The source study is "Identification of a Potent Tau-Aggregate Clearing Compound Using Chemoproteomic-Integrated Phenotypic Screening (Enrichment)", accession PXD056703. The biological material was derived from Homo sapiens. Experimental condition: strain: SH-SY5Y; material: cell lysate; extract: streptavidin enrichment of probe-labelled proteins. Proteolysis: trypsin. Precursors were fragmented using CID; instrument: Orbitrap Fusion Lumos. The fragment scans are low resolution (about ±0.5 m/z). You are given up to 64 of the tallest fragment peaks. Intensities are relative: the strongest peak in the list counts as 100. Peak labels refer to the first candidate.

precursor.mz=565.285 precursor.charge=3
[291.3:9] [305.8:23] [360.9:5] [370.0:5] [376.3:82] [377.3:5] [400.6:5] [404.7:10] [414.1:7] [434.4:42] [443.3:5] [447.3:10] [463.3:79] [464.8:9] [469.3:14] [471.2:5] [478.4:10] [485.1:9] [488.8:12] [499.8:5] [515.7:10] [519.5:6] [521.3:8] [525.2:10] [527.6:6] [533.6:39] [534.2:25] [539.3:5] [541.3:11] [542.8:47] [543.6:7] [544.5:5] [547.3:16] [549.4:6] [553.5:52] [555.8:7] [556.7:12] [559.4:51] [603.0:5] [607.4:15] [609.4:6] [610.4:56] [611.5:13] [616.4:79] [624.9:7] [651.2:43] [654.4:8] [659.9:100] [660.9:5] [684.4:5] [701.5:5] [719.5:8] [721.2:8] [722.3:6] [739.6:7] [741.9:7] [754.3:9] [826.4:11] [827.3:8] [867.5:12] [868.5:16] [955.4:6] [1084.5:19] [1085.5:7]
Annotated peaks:
376.3,y1 +K[TMT6plex]
463.3,y2 +S
610.4,y3 +F
305.8,y3²⁺
739.6,y4 +E
826.4,y5 +S
868.5,b8
955.4,b9 +S
1084.5,b10 +E
542.8,b10²⁺
616.4,b11²⁺ +F
659.9,b12²⁺ +S
469.3,b9-H2O²⁺
478.4,b9²⁺ or y6-H2O²⁺
607.4,b11-H2O²⁺ or b6
721.2,b7 or y11-H2O²⁺
559.4,p-H2O³⁺
377.3,y1 13C
611.5,y3 13C
1085.5,b10 13C
Suggested sequence: HPDASVNFSEFSK[TMT6plex] (prob. 0.99)
PTMs: a TMT 6/10/11-plex tag on K13; Explained intensity: 57%; Organism: Homo sapiens